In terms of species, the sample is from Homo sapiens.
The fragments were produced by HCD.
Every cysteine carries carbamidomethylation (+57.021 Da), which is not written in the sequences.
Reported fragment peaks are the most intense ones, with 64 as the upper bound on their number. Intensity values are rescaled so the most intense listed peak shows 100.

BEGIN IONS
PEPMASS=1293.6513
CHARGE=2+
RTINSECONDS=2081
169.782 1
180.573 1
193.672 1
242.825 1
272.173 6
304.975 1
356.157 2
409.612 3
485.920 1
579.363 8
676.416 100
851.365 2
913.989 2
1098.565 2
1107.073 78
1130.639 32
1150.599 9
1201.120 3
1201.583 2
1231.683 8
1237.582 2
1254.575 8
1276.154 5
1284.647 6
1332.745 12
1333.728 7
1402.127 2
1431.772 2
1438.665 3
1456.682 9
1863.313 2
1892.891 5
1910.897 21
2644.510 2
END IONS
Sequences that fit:
  NATSPPAGSNGNSVTTPGNSVPPPLPR - good, 90%
Calculated mass: 2585.2834 Da | Precursor mass error: +1.8 ppm | Explained intensity: 89% | Protein match: WD repeat-containing protein 20 (WDR20, Q8TBZ3) | Organism: Homo sapiens | Precursor neutral mass: 2585.288 Da
Fragment assignments: y2 (272.173) | y5 (579.363) | y6 (676.416) | y11 (1130.639) | y12 (1231.683) | y13 (1332.745) | y23++ (1107.073) | y24++ (1150.599) | y25++ (1201.120) | b14 (1254.575) | b16 (1456.682) | b21 (1910.897) | y23-NH3++ (1098.565) | b4-H2O (356.157) | b16-H2O (1438.665) | b21-H2O (1892.891) | precursor-H2O++ (1284.647)